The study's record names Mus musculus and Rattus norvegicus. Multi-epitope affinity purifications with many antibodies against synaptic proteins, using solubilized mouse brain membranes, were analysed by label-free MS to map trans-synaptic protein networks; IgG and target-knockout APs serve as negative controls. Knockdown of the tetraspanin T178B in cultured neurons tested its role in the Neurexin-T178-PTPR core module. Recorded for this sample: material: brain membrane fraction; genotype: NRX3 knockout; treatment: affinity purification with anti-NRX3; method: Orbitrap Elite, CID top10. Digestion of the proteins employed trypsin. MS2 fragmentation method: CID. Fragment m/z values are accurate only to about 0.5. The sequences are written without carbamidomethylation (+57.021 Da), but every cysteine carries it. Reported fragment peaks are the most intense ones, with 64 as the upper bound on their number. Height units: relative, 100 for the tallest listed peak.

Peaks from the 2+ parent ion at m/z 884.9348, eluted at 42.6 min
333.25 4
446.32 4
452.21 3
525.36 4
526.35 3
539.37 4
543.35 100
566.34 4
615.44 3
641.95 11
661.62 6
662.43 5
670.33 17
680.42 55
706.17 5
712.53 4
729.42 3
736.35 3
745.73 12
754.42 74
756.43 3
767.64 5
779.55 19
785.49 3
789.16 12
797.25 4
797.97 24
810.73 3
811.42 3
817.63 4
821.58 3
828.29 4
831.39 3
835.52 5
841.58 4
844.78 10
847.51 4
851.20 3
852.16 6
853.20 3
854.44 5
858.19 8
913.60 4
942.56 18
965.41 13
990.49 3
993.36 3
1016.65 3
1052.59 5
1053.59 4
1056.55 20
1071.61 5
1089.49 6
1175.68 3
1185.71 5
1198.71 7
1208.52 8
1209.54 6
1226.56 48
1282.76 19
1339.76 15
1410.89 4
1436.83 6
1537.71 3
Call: SSSPAGPENYVHPLTGR
Probability correct: 0.99
Precursor error: +0.6 ppm
Source protein: SH3 and multiple ankyrin repeat domains protein 2 (Shank2, Q80Z38)
Location: 817-833
Taxon: Mus musculus
Measured neutral mass: 1767.855 Da
Order taken from the database: G16-R17
What each peak is:
y3+: 333.25
y4+: 446.32
y5-H2O+: 525.36
y5+: 543.35
b7-H2O+: 566.34
y11++: 641.95
y12++: 670.33
y6+: 680.42
y14++: 754.42
y7+: 779.55
y15-H2O++ or b16-H2O++: 789.16
y15++ or b16++: 797.97
y16++: 841.58
y8+: 942.56
b10+: 990.49
y9+: 1056.55
b11-H2O+: 1071.61
b11+: 1089.49
y10+: 1185.71
b12-H2O+: 1208.52
b12+: 1226.56
y11+: 1282.76
y12+: 1339.76
y13+: 1410.89
b14+: 1436.83
b15+: 1537.71